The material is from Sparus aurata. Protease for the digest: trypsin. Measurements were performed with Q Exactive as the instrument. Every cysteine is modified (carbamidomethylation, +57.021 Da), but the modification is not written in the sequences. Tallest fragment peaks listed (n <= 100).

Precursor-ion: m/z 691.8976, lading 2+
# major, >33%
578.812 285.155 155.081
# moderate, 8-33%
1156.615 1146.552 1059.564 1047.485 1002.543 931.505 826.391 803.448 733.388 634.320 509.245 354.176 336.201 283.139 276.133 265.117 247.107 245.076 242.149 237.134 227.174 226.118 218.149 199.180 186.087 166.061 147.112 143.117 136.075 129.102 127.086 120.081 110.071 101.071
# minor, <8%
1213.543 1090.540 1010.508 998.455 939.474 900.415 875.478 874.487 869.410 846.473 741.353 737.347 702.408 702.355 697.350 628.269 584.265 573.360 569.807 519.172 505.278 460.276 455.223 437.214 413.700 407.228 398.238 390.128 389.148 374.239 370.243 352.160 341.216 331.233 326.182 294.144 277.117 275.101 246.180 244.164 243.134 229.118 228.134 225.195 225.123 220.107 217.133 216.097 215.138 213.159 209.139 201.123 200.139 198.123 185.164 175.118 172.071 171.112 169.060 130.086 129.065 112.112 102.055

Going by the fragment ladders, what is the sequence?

Precursor (2+) at m/z 691.8976: neutral mass 1381.781 Da.

From the C-terminus, the y series, with water plus one proton (19.018) as its origin:
y1 147.112: +128.094 = K
y2 218.149: +71.037 = A
y3 331.233: +113.084 = L/I
y4 460.276: +129.043 = E
y5 573.360: +113.084 = L/I
y7 803.448: +230.088 = perhaps E + T (order unknown)
y8 874.487: +71.039 = A
y9 931.505: +57.018 = G
y10 1002.543: +71.038 = A
y11 1059.564: +57.021 = G
y12 1156.615: +97.051 = P
Step from the final y ion to the whole peptide (MH+): 226.17 = perhaps L/I + L/I

These singly charged ions give only part of the sequence: (226.17 Da)PGAGA(230.088 Da)LELAK. Mass does not tell L from I, so L stands for either.

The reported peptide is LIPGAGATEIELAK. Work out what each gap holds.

LI weighs 226.168, for the gap of 226.17.
TE weighs 230.090, for the gap of 230.088.
Total: 1381.782 Da calculated, 1381.781 Da from the precursor.

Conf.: secure
Fragment annotation: 147.112 [y1+]; 218.149 [y2+]; 331.233 [y3+]; 460.276 [y4+]; 573.360 [y5+]; 803.448 [y7+]; 874.487 [y8+]; 931.505 [y9+]; 1002.543 [y10+]; 1059.564 [y11+]; 1156.615 [y12+]; 578.812 [y12++]; 227.174 [b2+]; 129.102 [y1-H2O+]; 130.086 [y1-NH3+]; 200.139 [y2-H2O+]; 201.123 [y2-NH3+]; 569.807 [y12-H2O++]; 199.180 [a2+]; 186.087 [GAG internal]; 226.118 [PGA internal]; 283.139 [PGAG internal]; 354.176 [PGAGA internal]; 455.223 [PGAGAT internal]; 102.055 [imm E]